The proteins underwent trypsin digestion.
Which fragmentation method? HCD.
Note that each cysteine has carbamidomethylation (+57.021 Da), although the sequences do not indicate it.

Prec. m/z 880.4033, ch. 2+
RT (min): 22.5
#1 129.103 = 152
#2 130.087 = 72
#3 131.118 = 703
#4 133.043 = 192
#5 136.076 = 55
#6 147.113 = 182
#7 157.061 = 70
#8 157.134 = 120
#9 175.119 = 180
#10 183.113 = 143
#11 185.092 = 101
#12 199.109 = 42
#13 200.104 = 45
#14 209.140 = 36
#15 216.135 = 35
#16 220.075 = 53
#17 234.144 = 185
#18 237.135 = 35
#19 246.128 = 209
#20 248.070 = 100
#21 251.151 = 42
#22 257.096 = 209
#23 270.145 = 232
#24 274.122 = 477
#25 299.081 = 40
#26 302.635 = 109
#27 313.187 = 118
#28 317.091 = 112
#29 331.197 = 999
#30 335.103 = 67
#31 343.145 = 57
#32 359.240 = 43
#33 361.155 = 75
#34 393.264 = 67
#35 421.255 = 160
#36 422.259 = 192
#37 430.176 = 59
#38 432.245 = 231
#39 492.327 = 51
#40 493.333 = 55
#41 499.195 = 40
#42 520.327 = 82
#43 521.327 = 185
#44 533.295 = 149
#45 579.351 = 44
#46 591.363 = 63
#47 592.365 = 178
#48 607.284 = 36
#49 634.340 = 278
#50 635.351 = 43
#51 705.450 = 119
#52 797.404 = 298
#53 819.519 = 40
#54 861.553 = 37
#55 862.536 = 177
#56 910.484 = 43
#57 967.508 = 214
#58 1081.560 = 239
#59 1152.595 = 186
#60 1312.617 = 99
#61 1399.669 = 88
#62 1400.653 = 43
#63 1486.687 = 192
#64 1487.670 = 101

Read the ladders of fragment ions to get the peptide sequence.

The neutral mass calculated from the precursor m/z 880.4033 and charge 2+ is 1758.792 Da.

y ions, from the C-terminus, starting at water plus a proton (19.018):
y1 147.113: +128.095 = K
y2 234.144: +87.031 = S
y3 331.197: +97.053 = P
y4 432.245: +101.048 = T
y5 533.295: +101.050 = T
y6 634.340: +101.045 = T
y7 797.404: +163.064 = Y
y8 910.484: +113.080 = L/I
y9 967.508: +57.024 = G
y10 1081.560: +114.052 = N
y11 1152.595: +71.035 = A
y12 1312.617: +160.022 = C(+57.02)
y13 1399.669: +87.052 = S
y14 1486.687: +87.018 = S
Subtract the last y ion from the whole peptide (MH+): 273.11 = possibly C(+57.02) + L/I, or S + W

b ladder from the N-terminus, baseline proton = 1.007:
b2 274.122: +273.115 = possibly C(+57.02) + L/I, or S + W
b3 361.155: +87.033 = S

Result: <gap 273.115>SSCANGLYTTTPSK, incomplete where a mass is shown. Mass does not tell L from I, so L stands for either.

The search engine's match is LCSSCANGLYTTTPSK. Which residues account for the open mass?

- LC[+57.0215]: calculated 273.115, observed 273.115
Calculated mass 1758.792 Da; observed 1758.792 Da.

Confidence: 99%
What each peak is:
331.197	y3
274.122	b2
797.404	y7
634.340	y6
1081.560	y10
432.245	y4
967.508	y9
246.128	a2
133.043	immonium C(cam)
1486.687	y14
1152.595	y11
234.144	y2
147.113	y1
129.103	y1-H2O
533.295	y5
313.187	y3-H2O
317.091	int CSS-H2O
185.092	int PS
248.070	int CS
1312.617	y12
1399.669	y13
361.155	b3
130.087	y1-NH3
335.103	int CSS
430.176	b4-H2O
343.145	b3-H2O
136.076	immonium Y
220.075	int CS-CO
910.484	y8
199.109	int TP
216.135	y2-H2O